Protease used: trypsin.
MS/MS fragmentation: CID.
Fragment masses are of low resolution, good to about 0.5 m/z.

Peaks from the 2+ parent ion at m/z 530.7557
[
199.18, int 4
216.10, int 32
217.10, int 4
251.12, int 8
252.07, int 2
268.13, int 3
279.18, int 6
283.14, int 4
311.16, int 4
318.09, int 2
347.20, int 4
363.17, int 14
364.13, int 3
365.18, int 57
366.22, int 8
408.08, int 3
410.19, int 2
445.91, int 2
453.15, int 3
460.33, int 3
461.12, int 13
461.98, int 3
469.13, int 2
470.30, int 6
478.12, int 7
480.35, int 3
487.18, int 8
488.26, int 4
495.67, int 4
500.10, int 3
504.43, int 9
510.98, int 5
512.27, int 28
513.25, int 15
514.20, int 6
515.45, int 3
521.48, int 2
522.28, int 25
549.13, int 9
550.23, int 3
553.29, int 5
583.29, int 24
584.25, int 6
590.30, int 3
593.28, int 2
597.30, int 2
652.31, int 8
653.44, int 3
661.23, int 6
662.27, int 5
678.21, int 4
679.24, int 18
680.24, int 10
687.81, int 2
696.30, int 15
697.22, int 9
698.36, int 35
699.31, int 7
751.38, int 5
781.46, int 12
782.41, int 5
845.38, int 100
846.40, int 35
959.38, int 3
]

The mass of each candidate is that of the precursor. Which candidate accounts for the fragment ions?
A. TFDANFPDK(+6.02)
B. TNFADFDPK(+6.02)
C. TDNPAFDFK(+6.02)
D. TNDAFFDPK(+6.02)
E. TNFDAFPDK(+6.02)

Selected: E, TNFDAFPDK(+6.02).

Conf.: confident
Explained peaks:
845.38,y7
365.18,y3
846.40,y7 13C
698.36,y6
216.10,b2
512.27,y4
583.29,y5
679.24,b6-NH3
696.30,b6
363.17,b3
461.12,b4-NH3
680.24,b6-NH3 13C
549.13,b5
366.22,y3 13C
251.12,y2-NH3
699.31,y6 13C
478.12,b4
584.25,y5 13C
678.21,b6-H2O
347.20,y3-H2O
199.18,b2-NH3
364.13,b3 13C
461.98,b4-NH3 13C
268.13,y2
959.38,y8
550.23,b5 13C